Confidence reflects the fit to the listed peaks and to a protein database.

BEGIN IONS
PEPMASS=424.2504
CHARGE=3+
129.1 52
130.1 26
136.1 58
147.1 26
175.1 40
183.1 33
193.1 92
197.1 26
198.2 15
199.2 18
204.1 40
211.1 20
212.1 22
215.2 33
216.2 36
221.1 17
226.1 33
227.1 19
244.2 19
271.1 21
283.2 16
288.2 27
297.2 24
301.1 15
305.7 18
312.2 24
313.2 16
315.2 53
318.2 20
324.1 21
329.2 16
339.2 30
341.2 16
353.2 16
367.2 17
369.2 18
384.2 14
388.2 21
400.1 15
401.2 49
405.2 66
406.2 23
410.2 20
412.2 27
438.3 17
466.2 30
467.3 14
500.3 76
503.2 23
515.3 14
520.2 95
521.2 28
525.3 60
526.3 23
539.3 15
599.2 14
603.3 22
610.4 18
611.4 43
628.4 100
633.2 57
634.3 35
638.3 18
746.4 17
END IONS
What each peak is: 147.1: y1, 204.1: y2, 318.2: y3, 405.2: y4, 520.2: y5, 633.2: y6, 746.4: y7, 216.2: b2, 315.2: b3, 412.2: b4, 525.3: b5, 638.3: b6, 129.1: y1-H2O, 301.1: y3-NH3, 503.2: y5-NH3, 297.2: b3-H2O, 406.2: y4 isotope, 521.2: y5 isotope, 526.3: b5 isotope
ID: SKVPILLDSNGK - 0.99
Modifications: none | Molecular formula: C56H99N15O18 | Mass error: +0.1 ppm | Source protein: Transketolase-like (Tery_0721, Q118C1) | Species: Trichodesmium erythraeum | Neutral mass: 1269.729 Da | Residues the ladder does not order: S1-K2

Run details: The sample was taken from Trichodesmium erythraeum IMS101. Experimental condition: strain: IMS101. Proteins were digested with trypsin. The peptides were measured on Orbitrap Fusion. Low-resolution MS/MS; allow 0.5 m/z on fragment masses.